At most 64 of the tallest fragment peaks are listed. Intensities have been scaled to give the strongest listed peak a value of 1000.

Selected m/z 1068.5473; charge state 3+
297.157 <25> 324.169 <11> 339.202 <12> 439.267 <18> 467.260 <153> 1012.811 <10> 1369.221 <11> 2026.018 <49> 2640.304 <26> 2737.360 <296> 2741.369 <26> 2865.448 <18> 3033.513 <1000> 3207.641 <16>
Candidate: AVPAGAPPPTALVFASPHSGDLYPEDMVAAVR
Conf.: 60%
Next best: anything else [40%]
Neutral mass: 3202.620 Da
What each peak is: 297.157 [internal PAGA]; 339.202 [b4+]; 439.267 [a6+]; 467.260 [b6+]; 2640.304 [y25+]; 2737.360 [y26+]; 3033.513 [y30+]

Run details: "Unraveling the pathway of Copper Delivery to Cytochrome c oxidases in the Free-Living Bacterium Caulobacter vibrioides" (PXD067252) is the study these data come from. Biological source: Caulobacter vibrioides NA1000. Sample details: strain: NA1000; material: whole cells. Proteins were digested with trypsin. Spectrometer: timsTOF Pro.